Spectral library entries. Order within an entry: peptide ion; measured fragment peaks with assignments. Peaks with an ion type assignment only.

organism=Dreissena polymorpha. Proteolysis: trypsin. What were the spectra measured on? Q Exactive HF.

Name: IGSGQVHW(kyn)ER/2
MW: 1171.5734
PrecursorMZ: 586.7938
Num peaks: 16
86.097 100 imm(L/I)
101.071 6 imm(Q)
110.071 48 imm(H)
143.117 6 a2
171.112 6 b2
175.119 31 y1
304.163 6 y2
458.225 6 y7(2+)
494.234 14 y3
501.738 6 y8(2+)
521.240 7 y9-H2O(2+)
530.248 9 y9(2+)
631.288 30 y4
730.358 19 y5
1002.478 9 y8
1059.489 18 y9
Confidence in the match: 0.90